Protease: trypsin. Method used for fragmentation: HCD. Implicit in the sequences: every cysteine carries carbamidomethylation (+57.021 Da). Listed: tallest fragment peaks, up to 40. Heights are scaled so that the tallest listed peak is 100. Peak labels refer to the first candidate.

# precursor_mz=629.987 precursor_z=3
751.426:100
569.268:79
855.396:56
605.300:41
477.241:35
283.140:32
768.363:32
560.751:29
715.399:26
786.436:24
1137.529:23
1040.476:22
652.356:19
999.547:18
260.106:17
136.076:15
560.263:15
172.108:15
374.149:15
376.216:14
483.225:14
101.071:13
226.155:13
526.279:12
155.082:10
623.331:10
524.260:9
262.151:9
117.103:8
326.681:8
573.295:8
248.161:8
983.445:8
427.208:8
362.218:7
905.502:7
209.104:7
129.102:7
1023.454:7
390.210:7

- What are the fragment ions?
  m/z 101.07: Imm-Q
m/z 136.08: Imm-Y
m/z 155.08: PG internal
m/z 209.10: HA internal
m/z 226.16: b2+
m/z 262.15: y2+
m/z 283.14: PGQ internal
m/z 326.68: b6++
m/z 376.22: b7++
m/z 390.21: y3+
m/z 427.21: HAFA internal
m/z 477.24: y4+
m/z 483.23: y8-H2O++
m/z 524.26: PHAFA internal
m/z 560.26: y10-H2O++
m/z 560.75: y10-NH3++
m/z 569.27: y10++
m/z 605.30: y5+
m/z 623.33: PHAFAV internal
m/z 652.36: b6+
m/z 751.43: b7+
m/z 768.36: y6+
m/z 855.40: y7+
m/z 905.50: b9+
m/z 983.45: y8+
m/z 1023.45: y9-NH3+
m/z 1040.48: y9+
m/z 1137.53: y10+

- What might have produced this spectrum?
  KPHAFAVPGQSYQSQSR
Confidence: high
Other candidates: nothing close

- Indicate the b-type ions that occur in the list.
  b2, b6, b7 and b9.